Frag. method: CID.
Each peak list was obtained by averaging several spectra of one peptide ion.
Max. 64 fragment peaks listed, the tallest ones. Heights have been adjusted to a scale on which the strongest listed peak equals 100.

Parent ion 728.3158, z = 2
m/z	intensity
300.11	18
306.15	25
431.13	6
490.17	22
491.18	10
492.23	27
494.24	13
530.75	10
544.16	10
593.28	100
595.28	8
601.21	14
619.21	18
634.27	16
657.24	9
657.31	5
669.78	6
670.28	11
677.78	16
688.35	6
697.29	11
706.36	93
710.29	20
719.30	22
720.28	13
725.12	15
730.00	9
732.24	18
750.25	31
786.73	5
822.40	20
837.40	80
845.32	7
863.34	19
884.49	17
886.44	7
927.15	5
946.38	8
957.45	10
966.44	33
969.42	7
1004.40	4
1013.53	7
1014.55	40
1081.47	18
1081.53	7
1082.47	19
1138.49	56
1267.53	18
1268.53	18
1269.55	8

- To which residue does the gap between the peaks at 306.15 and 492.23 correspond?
  A gap of 186.08 fits tryptophan (W), residue mass 186.08.

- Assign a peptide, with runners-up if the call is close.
  TSEGDEMITWMR - 0.99

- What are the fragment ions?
  b3-H2O 300.11 | y2 306.15 | internal-EGDE 431.13 | y3 492.23 | y4 593.28 | b6-H2O 601.21 | b6 619.21 | y10++ 634.27 | y11++ 677.78 | y5-H2O 688.35 | y5 706.36 | precursor-H2O++ 719.30 | b7-H2O 732.24 | b7 750.25 | y6 837.40 | b8-H2O 845.32 | b8 863.34 | b9-H2O 946.38 | y7 966.44 | y8 1081.47 | y8 isotope 1082.47 | y9 1138.49 | y10 1267.53 | y10 isotope 1268.53 | y10 2nd isotope 1269.55

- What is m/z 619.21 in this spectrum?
  m/z 619.21 is identified as b6, representing the first 6 residues (TSEGDE), charge 1+.

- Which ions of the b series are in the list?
  b6, b7 and b8.

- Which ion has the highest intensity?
  m/z 593.28 corresponds to y4, i.e. the last 4 residues (TWMR), charge 1+.

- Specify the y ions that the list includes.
  y2, y3, y4, y5, y6, y7, y8, y9, y10 and y11.